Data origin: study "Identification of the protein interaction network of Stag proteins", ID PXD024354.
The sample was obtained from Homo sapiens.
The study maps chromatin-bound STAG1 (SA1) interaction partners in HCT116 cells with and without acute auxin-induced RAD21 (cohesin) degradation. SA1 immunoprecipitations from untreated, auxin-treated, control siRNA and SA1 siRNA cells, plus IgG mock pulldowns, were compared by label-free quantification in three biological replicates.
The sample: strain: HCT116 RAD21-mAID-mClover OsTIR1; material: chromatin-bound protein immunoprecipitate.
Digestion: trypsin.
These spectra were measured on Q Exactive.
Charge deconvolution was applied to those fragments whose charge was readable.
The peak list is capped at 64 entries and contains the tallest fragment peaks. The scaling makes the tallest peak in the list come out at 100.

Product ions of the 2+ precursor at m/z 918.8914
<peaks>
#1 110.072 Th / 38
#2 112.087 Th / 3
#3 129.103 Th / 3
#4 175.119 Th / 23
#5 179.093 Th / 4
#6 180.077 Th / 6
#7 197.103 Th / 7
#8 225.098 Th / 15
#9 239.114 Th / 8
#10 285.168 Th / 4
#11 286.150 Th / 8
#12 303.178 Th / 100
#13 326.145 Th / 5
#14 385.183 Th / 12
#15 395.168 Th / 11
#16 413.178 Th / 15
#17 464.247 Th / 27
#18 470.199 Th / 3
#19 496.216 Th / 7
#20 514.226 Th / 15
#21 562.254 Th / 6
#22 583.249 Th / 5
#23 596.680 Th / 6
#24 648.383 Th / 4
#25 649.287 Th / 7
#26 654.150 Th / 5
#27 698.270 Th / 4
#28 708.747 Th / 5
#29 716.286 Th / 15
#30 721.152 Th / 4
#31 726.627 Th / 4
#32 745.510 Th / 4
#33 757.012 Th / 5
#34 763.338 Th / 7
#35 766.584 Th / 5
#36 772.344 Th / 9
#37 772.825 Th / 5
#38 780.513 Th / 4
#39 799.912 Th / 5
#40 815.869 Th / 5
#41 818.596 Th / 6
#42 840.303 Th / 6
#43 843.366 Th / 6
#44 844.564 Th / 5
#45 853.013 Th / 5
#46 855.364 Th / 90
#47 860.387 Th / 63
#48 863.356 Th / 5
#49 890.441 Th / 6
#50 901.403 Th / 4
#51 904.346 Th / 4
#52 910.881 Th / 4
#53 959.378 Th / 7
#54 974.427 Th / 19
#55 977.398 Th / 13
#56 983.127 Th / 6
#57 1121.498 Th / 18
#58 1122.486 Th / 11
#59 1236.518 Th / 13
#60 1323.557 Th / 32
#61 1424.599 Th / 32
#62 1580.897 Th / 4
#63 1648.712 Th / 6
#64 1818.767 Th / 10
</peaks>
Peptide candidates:
1. STSHTSDFNPNSGSDQR: very strong, 99%
Elemental formula: C72H109N25O32 | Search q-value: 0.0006 | Protein: Ataxin-2 (ATXN2, Q99700) | Protein's organism: Homo sapiens | Precursor neutral mass: 1835.768 Da | Residues whose order the peaks leave open: S1-T2, S3-H4, G13-D15
Labelled peaks: imm(H) (110.072) | imm(R-NH3) (112.087) | y1 (175.119) | int SH-CO (197.103) | int SH (225.098) | int HT (239.114) | y2-H2O (285.168) | y2-NH3 (286.150) | y2 (303.178) | int TSH (326.145) | a4 (385.183) | b4-H2O (395.168) | b4 (413.178) | b5-H2O (496.216) | b5 (514.226) | y5 (562.254) | b6-H2O (583.249) | y6 (649.287) | b7-H2O (698.270) | b7 (716.286) | y7 (763.338) | y14-NH3++ (772.825) | y8-NH3 (843.366) | y8 (860.387) | b8 (863.356) | b9-H2O (959.378) | y9 (974.427) | b9 (977.398) | y10 (1121.498) | y11 (1236.518) | y12 (1323.557) | y13 (1424.599) | y15 (1648.712)